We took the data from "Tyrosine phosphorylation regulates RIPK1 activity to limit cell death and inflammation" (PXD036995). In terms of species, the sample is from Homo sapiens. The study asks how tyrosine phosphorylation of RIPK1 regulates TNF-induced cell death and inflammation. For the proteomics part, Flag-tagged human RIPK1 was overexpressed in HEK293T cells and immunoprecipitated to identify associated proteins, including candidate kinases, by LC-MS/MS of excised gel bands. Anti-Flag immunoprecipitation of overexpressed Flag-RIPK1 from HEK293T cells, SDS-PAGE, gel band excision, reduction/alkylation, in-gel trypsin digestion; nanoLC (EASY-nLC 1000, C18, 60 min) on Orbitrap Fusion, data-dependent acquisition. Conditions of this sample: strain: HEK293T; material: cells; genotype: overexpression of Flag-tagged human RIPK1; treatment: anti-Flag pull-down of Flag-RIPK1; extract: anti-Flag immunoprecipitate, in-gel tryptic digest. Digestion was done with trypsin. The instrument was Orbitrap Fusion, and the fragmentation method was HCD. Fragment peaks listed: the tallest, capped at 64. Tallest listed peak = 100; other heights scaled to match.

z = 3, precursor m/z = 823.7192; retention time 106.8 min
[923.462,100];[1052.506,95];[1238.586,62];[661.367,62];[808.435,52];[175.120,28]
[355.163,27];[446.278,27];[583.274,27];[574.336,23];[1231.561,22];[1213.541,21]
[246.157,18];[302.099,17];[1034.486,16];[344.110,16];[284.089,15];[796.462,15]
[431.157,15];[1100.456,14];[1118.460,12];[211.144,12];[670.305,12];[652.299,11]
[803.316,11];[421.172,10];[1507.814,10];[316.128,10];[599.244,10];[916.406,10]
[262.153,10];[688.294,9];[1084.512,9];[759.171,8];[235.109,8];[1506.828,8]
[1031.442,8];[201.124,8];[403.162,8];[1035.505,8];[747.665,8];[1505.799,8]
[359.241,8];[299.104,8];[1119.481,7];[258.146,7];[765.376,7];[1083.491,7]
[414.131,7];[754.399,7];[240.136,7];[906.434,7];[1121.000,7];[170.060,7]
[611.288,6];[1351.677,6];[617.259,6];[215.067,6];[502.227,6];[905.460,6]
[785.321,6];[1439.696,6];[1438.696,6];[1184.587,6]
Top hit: EGDFPAADLDSLWEDFSQSLAR (prob. 99%)
Modified residues: none; Formula: C109H157N27O39; Matched intensity: 77%; Bond coverage: 17 of 21; Protein: Probable tRNA (uracil-O(2)-)-methyltransferase (TRMT44, Q8IYL2); Protein positions: 134-155; Taxon: Homo sapiens; Neutral mass: 2468.136 Da
Fragment assignments:
[923.462,100] <y8>;[1052.506,95] <y9>;[1238.586,62] <y10>;[661.367,62] <y6>;[808.435,52] <y7>;[175.120,28] <y1>
[355.163,27] <int PAAD>;[446.278,27] <y4>;[583.274,27] <int PAADLD>;[574.336,23] <y5>;[1231.561,22] <b12>;[1213.541,21] <b12-H2O>
[246.157,18] <y2>;[302.099,17] <b3>;[1034.486,16] <y9-H2O>;[344.110,16] <unassigned>;[284.089,15] <b3-H2O>;[796.462,15] <unassigned>
[431.157,15] <b4-H2O>;[1100.456,14] <b11-H2O>;[1118.460,12] <b11>;[211.144,12] <unassigned>;[670.305,12] <unassigned>;[652.299,11] <unassigned>
[803.316,11] <b8>;[421.172,10] <unassigned>;[1507.814,10] <unassigned>;[316.128,10] <unassigned>;[599.244,10] <b6-H2O>;[916.406,10] <b9>
[262.153,10] <unassigned>;[688.294,9] <b7>;[1084.512,9] <y19^2+>;[759.171,8] <unassigned>;[235.109,8] <int FS>;[1506.828,8] <unassigned>
[1031.442,8] <b10>;[201.124,8] <int SL>;[403.162,8] <unassigned>;[1035.505,8] <unassigned>;[747.665,8] <unassigned>;[1505.799,8] <unassigned>
[359.241,8] <y3>;[299.104,8] <unassigned>;[1119.481,7] <unassigned>;[258.146,7] <unassigned>;[765.376,7] <unassigned>;[1083.491,7] <unassigned>
[414.131,7] <unassigned>;[754.399,7] <unassigned>;[240.136,7] <int PAA>;[906.434,7] <y8-NH3>;[1121.000,7] <unassigned>;[170.060,7] <unassigned>
[611.288,6] <y10-NH3^2+>;[1351.677,6] <y11>;[617.259,6] <b6>;[215.067,6] <unassigned>;[502.227,6] <unassigned>;[905.460,6] <y8-H2O>
[785.321,6] <b8-H2O>;[1439.696,6] <y12 iso1>;[1438.696,6] <y12>;[1184.587,6] <unassigned>